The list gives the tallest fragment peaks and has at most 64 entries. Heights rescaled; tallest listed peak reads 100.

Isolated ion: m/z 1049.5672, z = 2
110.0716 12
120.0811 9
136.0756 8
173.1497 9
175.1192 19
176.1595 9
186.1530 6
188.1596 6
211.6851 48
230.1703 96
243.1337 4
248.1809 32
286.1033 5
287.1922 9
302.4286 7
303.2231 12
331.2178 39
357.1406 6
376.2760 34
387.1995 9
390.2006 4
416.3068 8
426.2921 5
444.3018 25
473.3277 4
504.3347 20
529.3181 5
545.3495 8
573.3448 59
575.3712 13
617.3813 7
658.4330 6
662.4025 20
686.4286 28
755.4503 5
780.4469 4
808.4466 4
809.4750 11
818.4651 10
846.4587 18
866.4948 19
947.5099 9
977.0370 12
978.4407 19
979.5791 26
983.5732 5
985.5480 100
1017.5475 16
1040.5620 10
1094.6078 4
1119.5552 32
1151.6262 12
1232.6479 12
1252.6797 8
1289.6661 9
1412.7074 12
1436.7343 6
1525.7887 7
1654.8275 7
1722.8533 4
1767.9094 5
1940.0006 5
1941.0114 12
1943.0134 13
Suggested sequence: [TMT6plex]-TIELC[Carbamidomethyl]TGDLGFSAQK[TMT6plex]
Assignment confidence: very high, 99%
Monoisotopic mass: 2097.1182 Da
Precursor error: +0.8 ppm
Bonds covered: 14 of 14
Neutral mass: 2097.120 Da
Order not shown by the fragments: none
Labelled peaks:
110.0716 12 unassigned
120.0811 9 imm F
136.0756 8 unassigned
173.1497 9 unassigned
175.1192 19 unassigned
176.1595 9 unassigned
186.1530 6 unassigned
188.1596 6 unassigned
211.6851 48 unassigned
230.1703 96 cleaved tag
243.1337 4 int IE
248.1809 32 unassigned
286.1033 5 unassigned
287.1922 9 unassigned
302.4286 7 unassigned
303.2231 12 a1
331.2178 39 b1
357.1406 6 unassigned
376.2760 34 y1
387.1995 9 unassigned
390.2006 4 unassigned
416.3068 8 a2
426.2921 5 b2-H2O
444.3018 25 b2
473.3277 4 unassigned
504.3347 20 y2
529.3181 5 unassigned
545.3495 8 a3
573.3448 59 b3
575.3712 13 y3
617.3813 7 unassigned
658.4330 6 a4
662.4025 20 y4
686.4286 28 b4
755.4503 5 unassigned
780.4469 4 unassigned
808.4466 4 unassigned
809.4750 11 y5
818.4651 10 a5
846.4587 18 b5
866.4948 19 y6
947.5099 9 b6
977.0370 12 unassigned
978.4407 19 unassigned
979.5791 26 y7
983.5732 5 unassigned
985.5480 100 unassigned
1017.5475 16 unassigned
1040.5620 10 precursor-H2O 2+
1094.6078 4 y8
1119.5552 32 b8
1151.6262 12 y9
1232.6479 12 b9
1252.6797 8 y10
1289.6661 9 b10
1412.7074 12 y11
1436.7343 6 b11
1525.7887 7 y12
1654.8275 7 y13
1722.8533 4 b14
1767.9094 5 y14
1940.0006 5 unassigned
1941.0114 12 unassigned
1943.0134 13 unassigned

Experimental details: Sample origin: Synechococcus elongatus PCC 7942 = FACHB-805. Experimental condition: strain: PCC 7942; method: TMT labelling, nanoLC-MS/MS Q Exactive HF-X, HCD DDA; mixed conditions: uninduced, 2 h induced, 4 h induced degron system (3 replicates each). The sample was digested using trypsin.